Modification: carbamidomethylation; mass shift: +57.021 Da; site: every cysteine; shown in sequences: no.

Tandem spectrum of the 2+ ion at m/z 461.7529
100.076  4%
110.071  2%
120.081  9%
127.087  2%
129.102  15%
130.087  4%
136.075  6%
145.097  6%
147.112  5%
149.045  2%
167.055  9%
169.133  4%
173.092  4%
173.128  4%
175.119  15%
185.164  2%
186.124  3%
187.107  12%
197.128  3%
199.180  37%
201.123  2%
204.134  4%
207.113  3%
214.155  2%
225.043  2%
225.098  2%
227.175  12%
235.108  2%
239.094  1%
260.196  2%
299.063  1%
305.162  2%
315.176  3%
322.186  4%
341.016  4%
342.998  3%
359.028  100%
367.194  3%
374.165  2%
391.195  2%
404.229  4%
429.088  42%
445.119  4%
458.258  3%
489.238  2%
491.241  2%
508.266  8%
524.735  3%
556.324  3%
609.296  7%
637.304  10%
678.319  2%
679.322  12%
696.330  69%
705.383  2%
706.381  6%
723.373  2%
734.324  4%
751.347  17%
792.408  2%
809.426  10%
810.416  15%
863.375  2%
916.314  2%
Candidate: ILSFASER
Assignment confidence: 0.95
Mods: none; Chemical formula: C41H67N11O13; Bonds covered: 5 of 7; From protein: Dynein heavy chain at 62B (Dhc62B, Q7KVA7); Organism: Drosophila melanogaster
Peak identities:
Imm-F: 120.081
y1: 175.119
a2: 199.180
b2: 227.175
y3-17: 374.165
y3: 391.195
y5: 609.296
y6-18: 678.319
y6: 696.330
y7: 809.426

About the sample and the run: Taxonomy: Drosophila melanogaster. Cleaved with trypsin. Tandem mass spectra were obtained on Q Exactive.